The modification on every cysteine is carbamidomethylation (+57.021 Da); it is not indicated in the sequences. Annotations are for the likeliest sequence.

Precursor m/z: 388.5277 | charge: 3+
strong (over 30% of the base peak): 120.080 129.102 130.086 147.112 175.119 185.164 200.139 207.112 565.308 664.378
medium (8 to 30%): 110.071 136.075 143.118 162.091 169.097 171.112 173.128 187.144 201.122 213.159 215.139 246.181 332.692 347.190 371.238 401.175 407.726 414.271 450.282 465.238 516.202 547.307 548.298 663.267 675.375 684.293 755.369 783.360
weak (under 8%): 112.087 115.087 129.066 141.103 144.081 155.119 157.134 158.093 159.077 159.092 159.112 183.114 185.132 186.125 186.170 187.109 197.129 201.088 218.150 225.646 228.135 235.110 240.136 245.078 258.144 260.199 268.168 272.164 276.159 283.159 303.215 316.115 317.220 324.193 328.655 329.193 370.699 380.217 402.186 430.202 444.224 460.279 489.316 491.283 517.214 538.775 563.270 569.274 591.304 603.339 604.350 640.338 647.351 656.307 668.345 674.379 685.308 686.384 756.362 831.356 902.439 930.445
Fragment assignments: imm(R-NH3) = 112.087; imm(F) = 120.080; y1-H2O = 129.102; y1-NH3 = 130.086; y1 = 147.112; y3++ = 159.112; a2 = 207.112; b2 = 235.110; y2 = 246.181; int. PAV = 268.168; y3 = 317.220; int. DER = 401.175; y7++ = 407.726; y4 = 414.271; y8++ = 465.238; int. DERD = 516.202; y9++ = 538.775
Candidate sequences:
1. SFDERDPAVK: very high, 99%
PTMs: none | Bonds covered: 7 of 9 | Precursor neutral mass: 1162.561 Da | Peptide ends: one end was not made by the enzyme | Stretches of unproven order: E4-D6

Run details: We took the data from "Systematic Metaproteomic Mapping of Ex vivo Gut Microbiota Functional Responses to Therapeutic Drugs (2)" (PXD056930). Recorded for this sample: organism: human gut metagenome; material: feces (ex vivo cultured gut microbiota). Proteolysis: trypsin. MS instrument: Orbitrap Exploris 480 | fragmentation: HCD.